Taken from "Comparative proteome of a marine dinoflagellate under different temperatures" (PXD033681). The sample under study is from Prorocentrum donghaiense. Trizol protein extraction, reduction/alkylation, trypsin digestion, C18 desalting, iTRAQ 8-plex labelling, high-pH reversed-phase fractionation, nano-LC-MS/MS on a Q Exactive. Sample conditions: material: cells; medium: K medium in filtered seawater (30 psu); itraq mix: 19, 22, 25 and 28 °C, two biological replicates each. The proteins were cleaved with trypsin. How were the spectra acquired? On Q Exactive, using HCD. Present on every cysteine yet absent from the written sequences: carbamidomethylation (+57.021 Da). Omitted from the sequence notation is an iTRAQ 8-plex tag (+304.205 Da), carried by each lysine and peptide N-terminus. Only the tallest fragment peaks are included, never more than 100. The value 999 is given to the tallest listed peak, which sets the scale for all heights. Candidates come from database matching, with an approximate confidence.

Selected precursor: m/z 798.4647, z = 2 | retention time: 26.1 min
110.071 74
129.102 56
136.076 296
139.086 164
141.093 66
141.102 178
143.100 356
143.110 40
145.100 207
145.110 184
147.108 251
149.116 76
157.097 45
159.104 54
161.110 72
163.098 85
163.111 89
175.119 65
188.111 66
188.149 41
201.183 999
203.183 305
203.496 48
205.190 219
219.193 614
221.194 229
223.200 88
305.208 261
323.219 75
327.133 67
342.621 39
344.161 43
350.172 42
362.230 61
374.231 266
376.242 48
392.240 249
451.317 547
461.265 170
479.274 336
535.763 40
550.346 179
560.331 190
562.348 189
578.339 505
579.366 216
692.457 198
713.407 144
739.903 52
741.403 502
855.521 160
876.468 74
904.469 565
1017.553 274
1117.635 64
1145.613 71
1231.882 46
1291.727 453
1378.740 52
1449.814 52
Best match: SSVYYIQK
Probability: 99%
Monoisotopic mass: 1594.9180 Da
Error: -2.0 ppm
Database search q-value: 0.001
Order taken from the database: none
Assignments: b5 904.469; y1 451.317; b3 578.339; b4 741.403; b2 479.274; Imm-Y 136.076; b6 1017.553; intact tag 305.208; b1 392.240; y2 579.366; y3 692.457; b3-H2O 560.331; y2-NH3 562.348; a3 550.346; b2-H2O 461.265; y4 855.521; a4 713.407; a5 876.468; b7 1145.613; internal YY 327.133; y6 1117.635; internal SVY 350.172